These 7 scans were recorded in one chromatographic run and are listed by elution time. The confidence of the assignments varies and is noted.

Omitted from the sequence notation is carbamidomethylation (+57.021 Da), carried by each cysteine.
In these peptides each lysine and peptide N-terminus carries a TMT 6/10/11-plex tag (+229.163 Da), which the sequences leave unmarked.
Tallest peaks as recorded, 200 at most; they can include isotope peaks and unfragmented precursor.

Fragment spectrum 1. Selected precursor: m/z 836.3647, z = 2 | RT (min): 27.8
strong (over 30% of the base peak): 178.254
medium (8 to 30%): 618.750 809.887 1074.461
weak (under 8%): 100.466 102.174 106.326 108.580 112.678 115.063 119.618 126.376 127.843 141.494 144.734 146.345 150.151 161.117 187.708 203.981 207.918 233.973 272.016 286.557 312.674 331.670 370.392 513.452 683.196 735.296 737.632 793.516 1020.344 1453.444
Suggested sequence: none found
Precursor neutral mass: 1670.715 Da

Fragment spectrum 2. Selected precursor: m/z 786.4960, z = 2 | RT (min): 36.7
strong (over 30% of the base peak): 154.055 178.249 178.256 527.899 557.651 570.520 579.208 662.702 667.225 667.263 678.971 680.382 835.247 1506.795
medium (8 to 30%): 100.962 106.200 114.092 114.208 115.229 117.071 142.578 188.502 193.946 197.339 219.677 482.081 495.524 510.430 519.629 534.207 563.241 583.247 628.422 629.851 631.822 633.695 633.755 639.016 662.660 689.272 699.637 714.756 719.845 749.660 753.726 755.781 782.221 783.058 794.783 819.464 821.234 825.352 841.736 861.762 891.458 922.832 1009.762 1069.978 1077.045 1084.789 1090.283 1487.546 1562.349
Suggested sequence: no reliable match
Precursor neutral mass: 1570.977 Da

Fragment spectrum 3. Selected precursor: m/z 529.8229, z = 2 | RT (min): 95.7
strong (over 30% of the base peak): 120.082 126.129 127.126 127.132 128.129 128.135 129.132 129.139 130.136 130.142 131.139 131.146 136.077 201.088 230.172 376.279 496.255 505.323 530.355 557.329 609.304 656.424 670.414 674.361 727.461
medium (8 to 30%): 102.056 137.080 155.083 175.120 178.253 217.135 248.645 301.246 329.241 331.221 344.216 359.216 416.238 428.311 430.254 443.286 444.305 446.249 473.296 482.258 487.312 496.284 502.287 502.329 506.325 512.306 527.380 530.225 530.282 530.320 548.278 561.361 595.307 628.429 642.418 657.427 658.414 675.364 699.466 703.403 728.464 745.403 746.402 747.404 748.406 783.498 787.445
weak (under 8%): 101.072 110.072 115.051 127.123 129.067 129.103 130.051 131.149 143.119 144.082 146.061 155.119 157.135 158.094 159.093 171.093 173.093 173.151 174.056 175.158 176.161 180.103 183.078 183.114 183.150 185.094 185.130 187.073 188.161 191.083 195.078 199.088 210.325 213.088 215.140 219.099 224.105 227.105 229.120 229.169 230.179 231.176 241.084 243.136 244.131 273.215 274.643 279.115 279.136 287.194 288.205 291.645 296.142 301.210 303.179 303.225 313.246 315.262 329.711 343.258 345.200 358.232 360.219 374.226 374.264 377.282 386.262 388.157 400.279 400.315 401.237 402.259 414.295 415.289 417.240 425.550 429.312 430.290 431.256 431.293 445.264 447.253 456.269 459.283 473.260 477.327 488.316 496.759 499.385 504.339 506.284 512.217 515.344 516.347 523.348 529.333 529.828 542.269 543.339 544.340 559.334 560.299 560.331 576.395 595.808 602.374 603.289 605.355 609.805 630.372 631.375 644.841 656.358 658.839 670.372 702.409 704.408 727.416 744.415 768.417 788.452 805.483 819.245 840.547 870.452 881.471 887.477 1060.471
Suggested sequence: no peptide assigned
Precursor neutral mass: 1057.631 Da

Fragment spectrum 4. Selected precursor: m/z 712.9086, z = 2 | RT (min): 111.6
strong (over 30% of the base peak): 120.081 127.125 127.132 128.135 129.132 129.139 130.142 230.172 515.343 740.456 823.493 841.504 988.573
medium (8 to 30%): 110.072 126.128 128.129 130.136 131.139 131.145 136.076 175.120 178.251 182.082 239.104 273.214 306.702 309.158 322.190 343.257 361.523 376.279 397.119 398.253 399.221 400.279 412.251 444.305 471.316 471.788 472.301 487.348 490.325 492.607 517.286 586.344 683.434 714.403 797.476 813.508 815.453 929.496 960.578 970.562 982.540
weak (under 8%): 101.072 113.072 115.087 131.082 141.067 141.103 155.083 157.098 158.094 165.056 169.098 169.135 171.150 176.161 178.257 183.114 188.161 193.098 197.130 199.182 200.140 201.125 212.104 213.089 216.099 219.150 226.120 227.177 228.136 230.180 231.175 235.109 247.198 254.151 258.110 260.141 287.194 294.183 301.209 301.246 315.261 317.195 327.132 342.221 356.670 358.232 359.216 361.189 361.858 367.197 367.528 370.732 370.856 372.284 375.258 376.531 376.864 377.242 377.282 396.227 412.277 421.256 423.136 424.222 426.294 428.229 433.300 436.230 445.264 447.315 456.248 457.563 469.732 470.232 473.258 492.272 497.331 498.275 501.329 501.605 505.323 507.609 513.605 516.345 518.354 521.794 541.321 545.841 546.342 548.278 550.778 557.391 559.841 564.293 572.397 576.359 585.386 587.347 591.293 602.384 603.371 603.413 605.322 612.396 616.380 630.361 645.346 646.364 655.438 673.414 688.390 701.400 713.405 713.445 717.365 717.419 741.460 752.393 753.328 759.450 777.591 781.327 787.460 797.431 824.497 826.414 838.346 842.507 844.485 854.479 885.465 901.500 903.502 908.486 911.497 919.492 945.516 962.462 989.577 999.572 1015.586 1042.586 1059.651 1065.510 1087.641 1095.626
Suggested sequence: no peptide assigned
Precursor neutral mass: 1423.803 Da

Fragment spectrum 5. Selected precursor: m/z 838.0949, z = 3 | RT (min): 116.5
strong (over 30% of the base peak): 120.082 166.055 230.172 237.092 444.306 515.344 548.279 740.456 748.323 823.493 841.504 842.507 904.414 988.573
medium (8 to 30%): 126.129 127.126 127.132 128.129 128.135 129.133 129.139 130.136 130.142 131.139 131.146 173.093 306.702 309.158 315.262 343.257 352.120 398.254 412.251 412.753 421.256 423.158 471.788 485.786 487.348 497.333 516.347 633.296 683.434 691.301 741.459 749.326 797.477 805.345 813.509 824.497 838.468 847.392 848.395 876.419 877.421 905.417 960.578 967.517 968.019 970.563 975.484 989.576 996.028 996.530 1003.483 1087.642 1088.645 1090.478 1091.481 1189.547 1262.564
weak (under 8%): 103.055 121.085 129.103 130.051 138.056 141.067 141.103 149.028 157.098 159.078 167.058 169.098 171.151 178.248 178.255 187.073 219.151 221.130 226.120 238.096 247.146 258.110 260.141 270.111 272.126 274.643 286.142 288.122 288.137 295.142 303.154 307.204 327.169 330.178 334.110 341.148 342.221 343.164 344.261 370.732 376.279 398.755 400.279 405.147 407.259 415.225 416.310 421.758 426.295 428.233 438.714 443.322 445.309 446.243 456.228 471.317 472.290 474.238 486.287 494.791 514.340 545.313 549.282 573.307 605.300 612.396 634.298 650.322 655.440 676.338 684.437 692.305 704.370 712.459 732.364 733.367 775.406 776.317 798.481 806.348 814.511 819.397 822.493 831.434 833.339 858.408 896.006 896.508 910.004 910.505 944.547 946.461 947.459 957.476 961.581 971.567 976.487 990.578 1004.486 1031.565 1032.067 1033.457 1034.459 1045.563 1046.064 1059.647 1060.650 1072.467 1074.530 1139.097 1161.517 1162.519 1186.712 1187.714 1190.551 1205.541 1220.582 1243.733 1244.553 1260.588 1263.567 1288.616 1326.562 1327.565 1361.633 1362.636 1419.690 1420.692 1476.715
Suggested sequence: none found
Precursor neutral mass: 2511.263 Da

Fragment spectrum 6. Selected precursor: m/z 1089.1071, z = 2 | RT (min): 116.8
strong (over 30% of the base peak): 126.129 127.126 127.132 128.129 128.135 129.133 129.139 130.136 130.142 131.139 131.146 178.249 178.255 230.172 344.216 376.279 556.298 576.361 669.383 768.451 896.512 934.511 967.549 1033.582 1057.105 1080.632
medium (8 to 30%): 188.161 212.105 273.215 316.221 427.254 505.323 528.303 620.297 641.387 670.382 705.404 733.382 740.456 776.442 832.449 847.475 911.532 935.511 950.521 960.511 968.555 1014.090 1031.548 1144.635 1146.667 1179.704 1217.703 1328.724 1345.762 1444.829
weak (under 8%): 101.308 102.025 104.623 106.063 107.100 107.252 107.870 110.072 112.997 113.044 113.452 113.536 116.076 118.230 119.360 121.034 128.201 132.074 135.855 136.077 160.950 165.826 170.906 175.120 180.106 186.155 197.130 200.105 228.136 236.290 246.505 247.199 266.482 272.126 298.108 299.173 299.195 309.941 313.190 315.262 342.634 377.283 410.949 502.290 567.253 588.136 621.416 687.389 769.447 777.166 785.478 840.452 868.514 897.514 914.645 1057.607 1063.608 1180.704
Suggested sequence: no peptide assigned
Precursor neutral mass: 2176.200 Da

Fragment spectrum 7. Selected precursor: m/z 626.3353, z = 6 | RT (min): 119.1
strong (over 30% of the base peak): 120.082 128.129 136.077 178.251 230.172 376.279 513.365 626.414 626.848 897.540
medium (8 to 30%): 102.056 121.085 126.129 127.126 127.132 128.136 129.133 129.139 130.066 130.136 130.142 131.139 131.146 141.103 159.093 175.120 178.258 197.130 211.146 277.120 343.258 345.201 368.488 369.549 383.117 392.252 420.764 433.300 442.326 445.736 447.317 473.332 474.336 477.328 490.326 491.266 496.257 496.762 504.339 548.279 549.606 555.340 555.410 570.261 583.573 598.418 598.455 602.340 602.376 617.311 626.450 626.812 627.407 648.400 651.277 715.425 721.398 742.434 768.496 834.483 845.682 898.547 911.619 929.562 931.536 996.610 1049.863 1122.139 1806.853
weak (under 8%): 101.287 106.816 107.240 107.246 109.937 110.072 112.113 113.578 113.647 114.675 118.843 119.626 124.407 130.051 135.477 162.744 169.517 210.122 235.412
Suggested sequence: no reliable match
Precursor neutral mass: 3751.968 Da

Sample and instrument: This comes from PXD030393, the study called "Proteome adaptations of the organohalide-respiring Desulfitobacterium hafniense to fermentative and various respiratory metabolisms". Sampled organism(s): Desulfitobacterium hafniense DCB-2. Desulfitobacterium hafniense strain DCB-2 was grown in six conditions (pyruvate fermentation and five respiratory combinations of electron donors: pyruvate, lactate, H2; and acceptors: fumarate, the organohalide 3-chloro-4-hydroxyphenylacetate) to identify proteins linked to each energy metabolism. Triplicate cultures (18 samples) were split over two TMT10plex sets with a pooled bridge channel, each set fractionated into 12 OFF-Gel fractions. Experimental condition: strain: DCB-2; material: cells; extract: OFF-Gel peptide fraction; fraction: 01. The protease used was trypsin. Note that the data were acquired on Orbitrap Fusion Lumos with HCD fragmentation.